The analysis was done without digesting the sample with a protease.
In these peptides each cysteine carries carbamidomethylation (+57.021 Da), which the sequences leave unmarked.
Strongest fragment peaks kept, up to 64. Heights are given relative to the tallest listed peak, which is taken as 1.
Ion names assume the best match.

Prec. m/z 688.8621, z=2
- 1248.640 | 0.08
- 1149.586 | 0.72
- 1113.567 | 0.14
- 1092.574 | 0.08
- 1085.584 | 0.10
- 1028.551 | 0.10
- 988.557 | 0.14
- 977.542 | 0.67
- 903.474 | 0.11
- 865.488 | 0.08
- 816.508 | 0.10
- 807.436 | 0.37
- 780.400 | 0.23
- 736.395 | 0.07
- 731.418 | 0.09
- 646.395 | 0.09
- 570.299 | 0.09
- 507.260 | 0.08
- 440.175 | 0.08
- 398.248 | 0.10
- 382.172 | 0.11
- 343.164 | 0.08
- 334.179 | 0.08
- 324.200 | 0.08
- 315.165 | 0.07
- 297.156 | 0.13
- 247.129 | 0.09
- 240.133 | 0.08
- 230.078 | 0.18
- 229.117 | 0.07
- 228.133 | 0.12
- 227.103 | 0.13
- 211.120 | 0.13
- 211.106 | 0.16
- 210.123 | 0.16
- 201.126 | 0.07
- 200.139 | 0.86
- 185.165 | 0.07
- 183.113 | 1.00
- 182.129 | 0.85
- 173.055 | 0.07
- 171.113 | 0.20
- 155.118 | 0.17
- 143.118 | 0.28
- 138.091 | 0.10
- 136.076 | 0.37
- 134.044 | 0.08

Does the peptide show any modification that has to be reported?
None to report.

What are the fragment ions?
134.044: y(1)
136.076: Y immonium
143.118: int(GI-CO)
171.113: int(GI)
173.055: int(GD)
200.139: a(2)
210.123: b(2)-H2O
211.106: b(2)-NH3
228.133: b(2)
229.117: y(2)-H2O
230.078: int(GDG)
247.129: y(2)
382.172: b(4)-H2O
398.248: int(GIAR)
440.175: b(5)-NH3
736.395: y(6)
780.400: b(8)-NH3
807.436: y(7)
977.542: y(9)
1092.574: y(10)
1113.567: b(11)-NH3
1149.586: y(11)
1248.640: y(12)

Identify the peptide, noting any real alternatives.
QVGDGIARIYGLD
ID confidence: 99%

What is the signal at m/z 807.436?
Ion y(7) is the peak at m/z 807.436: the last 7 residues (ARIYGLD), charge 1+.

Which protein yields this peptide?
ATP synthase subunit alpha (atpA, A0A0Y0TSI2, Medicago sativa), residues 34 to 46; it is shared, with other genes numbering 2.

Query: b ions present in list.
b2.

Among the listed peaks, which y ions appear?
y1, y2, y6, y7, y9, y10, y11 and y12.